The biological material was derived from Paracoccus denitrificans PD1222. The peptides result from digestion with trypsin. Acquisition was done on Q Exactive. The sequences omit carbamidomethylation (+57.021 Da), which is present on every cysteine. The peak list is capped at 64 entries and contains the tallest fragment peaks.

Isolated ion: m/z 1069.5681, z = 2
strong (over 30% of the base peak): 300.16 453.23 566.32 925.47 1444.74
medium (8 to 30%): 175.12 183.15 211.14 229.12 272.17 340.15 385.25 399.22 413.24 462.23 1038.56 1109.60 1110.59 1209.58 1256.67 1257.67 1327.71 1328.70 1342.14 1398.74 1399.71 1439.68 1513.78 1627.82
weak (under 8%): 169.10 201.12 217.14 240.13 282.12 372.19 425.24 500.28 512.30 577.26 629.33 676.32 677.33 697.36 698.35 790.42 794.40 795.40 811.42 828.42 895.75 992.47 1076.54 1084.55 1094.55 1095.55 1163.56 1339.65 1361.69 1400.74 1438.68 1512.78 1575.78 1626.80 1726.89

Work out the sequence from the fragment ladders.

The precursor's neutral mass is 2137.122 Da, given m/z 1069.5681 and charge 2+.

y ions, from the C-terminus, starting at water plus a proton (19.018):
y1 175.12: +156.10 = R
y2 272.17: +97.05 = P
y3 385.25: +113.08 = L/I
y4 500.28: +115.03 = D
y5 629.33: +129.05 = E
y(n) 828.42: +199.09 = maybe A + Q; order not shown
y(n) 925.47: +97.05 = P
y(n) 1038.56: +113.09 = L/I
y(n) 1109.60: +71.04 = A
y(n) 1256.67: +147.07 = F
y(n) 1327.71: +71.04 = A
y(n) 1398.74: +71.03 = A
y(n) 1512.78: +114.04 = N
y(n) 1626.80: +114.02 = N
What remains between the final y ion and the whole peptide (MH+)? 511.33 = unidentified residues

Series: b; read from: N-terminus; start: a proton (1.007):
b2 229.12: +228.11 = maybe D + L/I, or E + V, or M + P; order not shown
b3 300.16: +71.04 = A
b4 413.24: +113.08 = L/I
b5 512.30: +99.06 = V
b(n) 811.42: +299.12 = unidentified residues

Reading, N- to C-terminus: (228.11 Da)ALVNNAAFALP(199.09 Da)EDLPR (unresolved stretches are given as masses). L = Leu or Ile.

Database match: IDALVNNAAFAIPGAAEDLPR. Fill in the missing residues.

228.11: ID, 228.111 by calculation
199.09: GAA, 199.096 by calculation
Calculated mass 2137.117 Da; observed 2137.122 Da.

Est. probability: 0.99
Peak assignments:
175.12,y1
183.15,internal IP-CO
201.12,a2
211.14,internal IP
229.12,b2
272.17,y2
300.16,b3
385.25,y3
399.22,internal DALV
413.24,b4
500.28,y4
512.30,b5
629.33,y5
794.40,b8-NH3
811.42,b8
828.42,y8
925.47,y9
1038.56,y10
1109.60,y11
1256.67,y12
1257.67,y12 M+1
1327.71,y13
1328.70,y13 M+1
1398.74,y14
1512.78,y15
1626.80,y16